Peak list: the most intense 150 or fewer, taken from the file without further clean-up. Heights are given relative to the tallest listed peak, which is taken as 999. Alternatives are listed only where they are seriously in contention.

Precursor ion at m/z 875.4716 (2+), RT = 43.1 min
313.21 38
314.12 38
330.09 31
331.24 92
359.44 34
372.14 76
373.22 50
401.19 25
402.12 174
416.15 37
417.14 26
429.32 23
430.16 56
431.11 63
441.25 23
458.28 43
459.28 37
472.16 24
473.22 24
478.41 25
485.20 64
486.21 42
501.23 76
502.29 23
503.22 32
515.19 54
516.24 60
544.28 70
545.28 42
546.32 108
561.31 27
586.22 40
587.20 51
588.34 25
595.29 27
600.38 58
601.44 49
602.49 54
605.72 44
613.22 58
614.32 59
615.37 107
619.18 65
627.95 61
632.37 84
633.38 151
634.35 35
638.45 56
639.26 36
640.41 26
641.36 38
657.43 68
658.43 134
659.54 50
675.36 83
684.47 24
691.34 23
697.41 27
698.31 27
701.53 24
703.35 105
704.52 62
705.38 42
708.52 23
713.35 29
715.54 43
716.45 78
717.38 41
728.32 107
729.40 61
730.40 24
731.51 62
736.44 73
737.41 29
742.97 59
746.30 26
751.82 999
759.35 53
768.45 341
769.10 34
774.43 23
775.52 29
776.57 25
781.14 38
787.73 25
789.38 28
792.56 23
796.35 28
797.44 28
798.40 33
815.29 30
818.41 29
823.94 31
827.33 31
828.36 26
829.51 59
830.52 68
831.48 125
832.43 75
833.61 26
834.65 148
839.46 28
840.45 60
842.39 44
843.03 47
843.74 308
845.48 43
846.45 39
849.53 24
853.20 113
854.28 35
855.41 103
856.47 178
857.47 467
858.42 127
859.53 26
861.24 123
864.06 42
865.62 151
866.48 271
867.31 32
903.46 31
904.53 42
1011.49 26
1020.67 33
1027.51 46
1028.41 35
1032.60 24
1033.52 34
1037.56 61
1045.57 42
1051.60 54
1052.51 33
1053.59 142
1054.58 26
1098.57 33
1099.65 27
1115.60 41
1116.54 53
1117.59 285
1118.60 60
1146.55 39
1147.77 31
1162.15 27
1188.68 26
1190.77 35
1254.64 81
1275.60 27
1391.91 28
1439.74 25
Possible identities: {"LTPALHPM(+15.99)VAATGDALR": "very strong, 98%"}
Mods: oxidation on M8; Calculated monoisotopic mass: 1748.9243 Da; Mass error: +2.5 ppm; Share of listed intensity explained: 19%; Cleavages seen: 6 of 16; Neutral mass: 1748.929 Da; Residues whose order the peaks leave open: L1-T2, P3-L5, P7-V9, T12-R17
Assigned peaks:
y6 632.37
y7 703.35
y8 774.43
y11 1117.59
y12 1254.64
y15^2 768.45
b6 633.38
y9-H2O 855.41
y9-NH3 856.47
y13-H2O^2 675.36
b5-H2O 478.41
b6-H2O or y6-NH3 615.37
prec-H2O^2 866.48
b6 13C 634.35
y7 13C 704.52

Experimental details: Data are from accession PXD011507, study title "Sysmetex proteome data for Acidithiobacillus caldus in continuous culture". The material is from Acidithiobacillus caldus. Conditions of this sample: strain: DSM 8584; genome: GCF_000175575.2; setting: axenic continuous culture, 38 °C; medium: Mackintosh basal salt medium with 5 mM potassium tetrathionate, pH 2.0. Digestion was done with trypsin. These are CID spectra acquired on LTQ Orbitrap Elite. Fragment tolerance: 0.5 m/z.